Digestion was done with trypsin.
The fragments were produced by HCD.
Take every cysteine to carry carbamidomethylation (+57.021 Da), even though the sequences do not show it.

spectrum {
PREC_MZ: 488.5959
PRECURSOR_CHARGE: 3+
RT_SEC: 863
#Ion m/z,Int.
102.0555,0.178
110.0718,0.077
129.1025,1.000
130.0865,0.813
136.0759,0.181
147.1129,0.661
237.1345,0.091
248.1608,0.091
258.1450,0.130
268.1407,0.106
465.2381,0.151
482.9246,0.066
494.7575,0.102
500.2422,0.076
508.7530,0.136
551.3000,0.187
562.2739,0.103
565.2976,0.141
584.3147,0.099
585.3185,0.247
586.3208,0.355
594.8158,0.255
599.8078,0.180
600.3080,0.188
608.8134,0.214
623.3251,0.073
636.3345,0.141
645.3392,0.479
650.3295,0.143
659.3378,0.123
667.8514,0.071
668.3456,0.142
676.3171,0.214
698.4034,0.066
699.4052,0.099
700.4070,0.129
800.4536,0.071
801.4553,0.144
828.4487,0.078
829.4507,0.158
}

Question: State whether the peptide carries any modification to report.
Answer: No, nothing to report.

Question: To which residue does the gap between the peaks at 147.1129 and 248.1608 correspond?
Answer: Between the peaks lies a gap of 101.0479, matching threonine (T), for which the residue mass is 101.0477.

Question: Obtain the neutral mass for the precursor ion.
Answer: Subtract 1.00728 from the m/z and multiply the result by 3: 1462.766 Da.

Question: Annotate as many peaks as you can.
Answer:
147.1129	y1
248.1608	y2
562.2739	b4
676.3171	b5
465.2381	b7^2
508.7530	b8^2
565.2976	b9^2
608.8134	b10^2
659.3378	b11^2
129.1025	y1-18
130.0865	y1-17
268.1407	b2-17
500.2422	b8-17^2
599.8078	b10-18^2
650.3295	b11-18^2
482.9246	prec-17^3
136.0759	imm(Y)
600.3080	b10-18^2 iso1

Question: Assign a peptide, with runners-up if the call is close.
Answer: QRYNNPRSLSTK (prob. 0.99)

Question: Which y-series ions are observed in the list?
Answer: y1 and y2.

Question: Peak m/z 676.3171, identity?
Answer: m/z 676.3171: b5, the first 5 residues (QRYNN), charge 1+.

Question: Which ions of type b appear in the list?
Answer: b4, b5, b7, b8, b9, b10 and b11.